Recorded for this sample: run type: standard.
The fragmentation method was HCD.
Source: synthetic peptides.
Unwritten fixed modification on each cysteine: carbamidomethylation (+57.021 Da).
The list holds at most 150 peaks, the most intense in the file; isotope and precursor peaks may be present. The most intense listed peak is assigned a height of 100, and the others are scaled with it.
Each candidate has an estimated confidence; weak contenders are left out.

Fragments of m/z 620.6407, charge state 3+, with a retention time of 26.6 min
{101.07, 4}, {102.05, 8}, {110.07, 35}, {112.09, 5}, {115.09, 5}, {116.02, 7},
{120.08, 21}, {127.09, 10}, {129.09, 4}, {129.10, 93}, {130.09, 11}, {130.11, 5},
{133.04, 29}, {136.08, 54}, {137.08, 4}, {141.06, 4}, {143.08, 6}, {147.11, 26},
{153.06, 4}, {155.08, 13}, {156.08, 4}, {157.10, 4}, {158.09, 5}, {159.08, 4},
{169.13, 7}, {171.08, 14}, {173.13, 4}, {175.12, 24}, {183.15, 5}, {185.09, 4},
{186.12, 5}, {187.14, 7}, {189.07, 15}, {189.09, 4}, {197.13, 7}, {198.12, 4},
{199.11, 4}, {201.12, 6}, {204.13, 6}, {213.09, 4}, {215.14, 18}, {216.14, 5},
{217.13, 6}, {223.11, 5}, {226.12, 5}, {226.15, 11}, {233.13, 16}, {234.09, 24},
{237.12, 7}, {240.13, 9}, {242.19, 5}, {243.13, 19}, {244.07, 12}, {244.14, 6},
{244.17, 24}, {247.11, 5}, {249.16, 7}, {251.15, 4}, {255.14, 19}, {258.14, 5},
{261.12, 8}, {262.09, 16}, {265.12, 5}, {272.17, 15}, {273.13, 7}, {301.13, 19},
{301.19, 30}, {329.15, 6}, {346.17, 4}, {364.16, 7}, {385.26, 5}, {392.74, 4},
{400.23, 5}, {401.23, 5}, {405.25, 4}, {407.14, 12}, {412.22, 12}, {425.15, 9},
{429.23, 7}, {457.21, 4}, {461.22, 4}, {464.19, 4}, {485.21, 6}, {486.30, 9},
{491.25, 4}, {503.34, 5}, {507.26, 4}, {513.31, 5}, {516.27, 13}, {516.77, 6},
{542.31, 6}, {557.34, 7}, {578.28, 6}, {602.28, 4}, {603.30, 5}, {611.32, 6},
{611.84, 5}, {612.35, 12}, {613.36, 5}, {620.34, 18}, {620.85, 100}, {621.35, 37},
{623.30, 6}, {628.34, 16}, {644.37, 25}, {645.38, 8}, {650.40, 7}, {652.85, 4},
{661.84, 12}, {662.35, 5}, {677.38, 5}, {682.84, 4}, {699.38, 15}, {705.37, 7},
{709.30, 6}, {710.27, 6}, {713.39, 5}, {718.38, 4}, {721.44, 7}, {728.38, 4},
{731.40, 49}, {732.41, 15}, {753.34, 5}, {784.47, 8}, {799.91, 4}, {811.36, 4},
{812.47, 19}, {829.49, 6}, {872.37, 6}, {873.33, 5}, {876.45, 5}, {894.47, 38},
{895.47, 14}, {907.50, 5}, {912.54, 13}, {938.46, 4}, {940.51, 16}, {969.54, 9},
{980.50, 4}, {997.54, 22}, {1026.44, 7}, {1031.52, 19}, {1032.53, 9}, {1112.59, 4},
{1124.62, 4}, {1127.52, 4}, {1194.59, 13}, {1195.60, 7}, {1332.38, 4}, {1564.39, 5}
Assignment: CTYIKYHYSSATIPR
Chance of being right: 99%
Modified residues: only the fixed ones | Theoretical neutral mass: 1858.9036 Da | Precursor error: -1.8 ppm | Share of listed intensity explained: 33% | Bond coverage: 13 of 14 | Measured neutral mass: 1858.900 Da | Order not fixed by the main ion series: C1-T2
Interpreted peaks: {"110.07": "imm H", "112.09": "imm R-NH3", "133.04": "a1+", "136.08": "imm Y", "137.08": "imm Y 13C", "158.09": "y1-NH3+", "175.12": "y1+", "234.09": "a2+", "244.07": "b2-H2O+", "255.14": "y2-NH3+", "262.09": "b2+", "272.17": "y2+", "385.26": "y3+", "405.25": "int YIK", "407.14": "b3-H2O+", "425.15": "b3+", "464.19": "int YHY", "486.30": "y4+", "507.26": "y9-H2O++", "516.27": "y9++", "516.77": "y9++ 13C", "557.34": "y5+", "644.37": "y6+", "645.38": "y6+ 13C", "652.85": "y11-H2O++", "661.84": "y11++", "713.39": "y7-H2O+", "718.38": "y12++", "731.40": "y7+", "732.41": "y7+ 13C", "799.91": "y13++", "876.45": "y8-H2O+", "894.47": "y8+", "895.47": "y8+ 13C", "1031.52": "y9+", "1032.53": "y9+ 13C", "1194.59": "y10+", "1195.60": "y10+ 13C"}